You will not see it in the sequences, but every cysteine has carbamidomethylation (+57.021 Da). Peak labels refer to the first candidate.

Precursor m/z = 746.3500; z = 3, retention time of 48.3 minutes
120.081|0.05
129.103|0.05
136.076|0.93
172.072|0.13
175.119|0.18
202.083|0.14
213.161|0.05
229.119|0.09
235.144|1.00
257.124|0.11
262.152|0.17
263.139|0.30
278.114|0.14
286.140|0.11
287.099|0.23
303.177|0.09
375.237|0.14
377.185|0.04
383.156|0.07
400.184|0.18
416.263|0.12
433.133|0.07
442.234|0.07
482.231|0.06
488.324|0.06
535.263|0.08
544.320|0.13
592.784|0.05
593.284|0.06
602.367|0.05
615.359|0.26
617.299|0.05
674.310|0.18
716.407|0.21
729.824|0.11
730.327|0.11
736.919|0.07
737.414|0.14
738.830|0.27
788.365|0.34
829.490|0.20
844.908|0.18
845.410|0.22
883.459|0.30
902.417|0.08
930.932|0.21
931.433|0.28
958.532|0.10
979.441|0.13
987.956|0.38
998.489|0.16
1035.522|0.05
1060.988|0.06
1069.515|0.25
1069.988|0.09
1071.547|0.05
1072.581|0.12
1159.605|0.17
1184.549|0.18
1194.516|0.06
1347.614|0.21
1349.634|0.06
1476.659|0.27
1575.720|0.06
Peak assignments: 175.119 = y1 +R; 303.177 = y2 +Q; 416.263 = y3 +L; 544.320 = y4 +Q; 615.359 = y5 +A; 883.459 = y7 +HM; 442.234 = y7(2+); 998.489 = y8 +D; 1069.515 = y9 +A; 535.263 = y9(2+); 1184.549 = y10 +D; 592.784 = y10(2+); 1347.614 = y11 +Y; 674.310 = y11(2+); 1476.659 = y12 +E; 738.830 = y12(2+); 1575.720 = y13 +V; 788.365 = y13(2+); 844.908 = y14(2+) +L; 902.417 = y15(2+) +D; 930.932 = y16(2+) +G; 987.956 = y17(2+) +N; 263.139 = b2 +VY; 377.185 = b3 +N; 729.824 = y12-18(2+); 730.327 = y12-17(2+); 979.441 = y17-17(2+); 235.144 = a2; 172.072 = internal-NG; 213.161 = internal-LV; 229.119 = internal-DL; 278.114 = internal-YN; 286.140 = internal-GDL; 287.099 = internal-NGD; 400.184 = internal-NGDL; 136.076 = Y immonium; 593.284 = y10(2+) M+1; 845.410 = y14(2+) M+1; 931.433 = y16(2+) M+1
Best match: VYNGDLVEYDADHMAQLQR, probability 99%
Molecular formula: C96H145N27O33S
Precursor mass error: +2.8 ppm
Explained intensity: 77%
Backbone bonds with an ion: 16 of 18
From protein: Exocyst complex component 8 (EXOC8, Q8IYI6)
Protein positions: 184-202
Order not fixed by the main ion series: V1-Y2, H13-M14

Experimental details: Derived from Homo sapiens. Which fragmentation method? HCD.